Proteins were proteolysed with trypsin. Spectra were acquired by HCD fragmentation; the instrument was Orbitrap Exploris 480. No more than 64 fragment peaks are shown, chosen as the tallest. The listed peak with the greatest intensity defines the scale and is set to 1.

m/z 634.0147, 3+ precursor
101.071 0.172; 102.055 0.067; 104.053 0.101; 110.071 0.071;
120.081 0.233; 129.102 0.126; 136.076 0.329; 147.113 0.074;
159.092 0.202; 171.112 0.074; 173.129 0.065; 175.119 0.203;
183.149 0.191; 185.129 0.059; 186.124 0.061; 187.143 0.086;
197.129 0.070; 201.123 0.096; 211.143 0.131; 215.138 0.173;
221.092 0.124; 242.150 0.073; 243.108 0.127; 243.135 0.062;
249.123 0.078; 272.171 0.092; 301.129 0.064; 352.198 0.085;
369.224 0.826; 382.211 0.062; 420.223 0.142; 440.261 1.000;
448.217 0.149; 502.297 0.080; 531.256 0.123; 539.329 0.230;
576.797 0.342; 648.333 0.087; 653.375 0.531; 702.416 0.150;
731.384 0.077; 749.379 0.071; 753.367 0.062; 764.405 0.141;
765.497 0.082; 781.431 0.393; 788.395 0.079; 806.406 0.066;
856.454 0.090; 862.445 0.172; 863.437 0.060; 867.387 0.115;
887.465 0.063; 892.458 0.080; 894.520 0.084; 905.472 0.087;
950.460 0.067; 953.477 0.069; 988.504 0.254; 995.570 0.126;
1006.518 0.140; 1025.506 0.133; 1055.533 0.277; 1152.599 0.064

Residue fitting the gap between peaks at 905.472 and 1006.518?
The gap comes to 101.046. The residue that fits is threonine (T), residue mass 101.048.

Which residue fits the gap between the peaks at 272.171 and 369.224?
Gap 97.053: proline (P), residue mass 97.053.

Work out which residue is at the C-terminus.
Residue: arginine (R).

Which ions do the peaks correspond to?
175.119,y1
272.171,y2
369.224,y3
440.261,y4
539.329,y5
653.375,y6
781.431,y7
894.520,y8
995.570,y9
221.092,b2
448.217,b5
648.333,b7
749.379,b8
806.406,b9
905.472,b10
1006.518,b11
352.198,y3-17
764.405,y7-17
531.256,b6-18
788.395,b9-18
887.465,b10-18
988.504,b11-18
420.223,a5
171.112,int. VA
173.129,int. VT-28
187.143,int. TI-28
197.129,int. TI-18
201.123,int. VT
215.138,int. TI
242.150,int. IQ
243.108,int. QN
101.071,immonium Q
136.076,immonium Y

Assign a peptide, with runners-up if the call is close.
YGAGVTVTGVTIQNVAPPR 0.99